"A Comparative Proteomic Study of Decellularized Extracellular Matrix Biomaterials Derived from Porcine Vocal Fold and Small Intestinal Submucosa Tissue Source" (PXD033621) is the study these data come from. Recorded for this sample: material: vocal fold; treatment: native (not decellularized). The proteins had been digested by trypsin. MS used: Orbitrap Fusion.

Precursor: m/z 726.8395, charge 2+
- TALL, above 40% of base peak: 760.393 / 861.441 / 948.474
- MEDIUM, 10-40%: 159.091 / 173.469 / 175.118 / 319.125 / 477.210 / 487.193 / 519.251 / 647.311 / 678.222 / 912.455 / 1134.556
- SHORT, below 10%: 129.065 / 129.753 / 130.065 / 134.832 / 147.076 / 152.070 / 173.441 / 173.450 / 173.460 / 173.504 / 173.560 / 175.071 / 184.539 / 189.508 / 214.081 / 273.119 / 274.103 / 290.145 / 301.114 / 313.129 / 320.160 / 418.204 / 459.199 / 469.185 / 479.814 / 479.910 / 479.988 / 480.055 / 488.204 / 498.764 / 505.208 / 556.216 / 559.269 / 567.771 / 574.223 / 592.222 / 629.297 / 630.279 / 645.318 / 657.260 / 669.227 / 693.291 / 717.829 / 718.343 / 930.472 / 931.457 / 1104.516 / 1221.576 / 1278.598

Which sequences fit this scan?
SSGSWSTLQTQDR
Conf.: very strong, 99%
Alternative assignments: -

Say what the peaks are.
175.12	y1
290.15	y2
418.20	y3
519.25	y4
647.31	y5
760.39	y6
861.44	y7
948.47	y8
1134.56	y9
1221.58	y10
1278.60	y11
175.07	b2
319.13	b4
505.21	b5
693.29	b7
273.12	y2-NH3
629.30	y5-H2O
630.28	y5-NH3
930.47	y8-H2O
931.46	y8-NH3
559.27	y9-NH3²⁺
214.08	b3-H2O
301.11	b4-H2O
487.19	b5-H2O
574.22	b6-H2O
147.08	a2
477.21	a5
717.83	prec-H2O²⁺
159.09	immonium W

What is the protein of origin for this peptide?
Complement factor B (CFB, Q03710), residues 78 to 90; it is shared, with other genes numbering 9.

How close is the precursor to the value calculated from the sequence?
The calculated m/z comes out at 726.8393, for an error of +0.2 ppm.

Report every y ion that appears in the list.
y1, y2, y3, y4, y5, y6, y7, y8, y9, y10 and y11.

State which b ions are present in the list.
b2, b4, b5 and b7.